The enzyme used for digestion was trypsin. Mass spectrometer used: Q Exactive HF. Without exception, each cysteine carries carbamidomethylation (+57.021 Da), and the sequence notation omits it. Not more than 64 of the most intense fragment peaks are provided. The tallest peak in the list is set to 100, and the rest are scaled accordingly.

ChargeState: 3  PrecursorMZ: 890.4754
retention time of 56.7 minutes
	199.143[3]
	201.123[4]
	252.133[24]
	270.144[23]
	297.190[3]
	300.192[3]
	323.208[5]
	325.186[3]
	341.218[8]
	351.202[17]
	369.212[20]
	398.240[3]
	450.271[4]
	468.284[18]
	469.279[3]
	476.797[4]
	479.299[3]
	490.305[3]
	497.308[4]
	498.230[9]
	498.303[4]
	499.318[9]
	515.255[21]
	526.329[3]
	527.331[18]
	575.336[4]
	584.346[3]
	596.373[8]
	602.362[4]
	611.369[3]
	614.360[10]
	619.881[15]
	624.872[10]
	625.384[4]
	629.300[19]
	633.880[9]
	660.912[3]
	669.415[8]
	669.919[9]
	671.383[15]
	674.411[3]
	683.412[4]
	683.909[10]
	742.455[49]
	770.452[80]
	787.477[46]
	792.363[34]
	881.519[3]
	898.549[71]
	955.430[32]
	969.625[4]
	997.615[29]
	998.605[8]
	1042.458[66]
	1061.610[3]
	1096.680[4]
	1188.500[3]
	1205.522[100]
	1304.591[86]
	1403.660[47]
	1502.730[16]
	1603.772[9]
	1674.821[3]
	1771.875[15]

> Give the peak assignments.
515.255  y4
629.300  y5 +N
792.363  y6 +Y
955.430  y7 +Y
1042.458  y8 +S
1205.522  y9 +Y
1304.591  y10 +V
1403.660  y11 +V
1502.730  y12 +V
1603.772  y13 +T
1674.821  y14 +A
1771.875  y15 +P
527.331  b5
614.360  b6 +S
671.383  b7 +G
770.452  b8 +V
898.549  b9 +K
498.303  b10++ +P
584.346  b12++ +AT
633.880  b13++ +V
683.412  b14++ +V
498.230  y4-NH3
1188.500  y9-NH3
881.519  b9-NH3
575.336  b12-H2O++
624.872  b13-H2O++
674.411  b14-H2O++
742.455  a8
199.143  int VV
201.123  int IS
252.133  int PAT-H2O
270.144  int PAT
297.190  int KPA
300.192  int TVV
369.212  int PATV
398.240  int KPAT
468.284  int PATVV

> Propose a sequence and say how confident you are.
RISAVSGVKPATVVVYSYYNPNER
Assignment confidence: very strong

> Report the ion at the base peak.
The signal at m/z 1205.522 is annotated y9: the last 9 residues (YSYYNPNER), charge 1+.

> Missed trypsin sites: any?
It contains 1, located after R1.

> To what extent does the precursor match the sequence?
The calculated m/z equals 890.4730; accordingly, the error equals +2.6 ppm.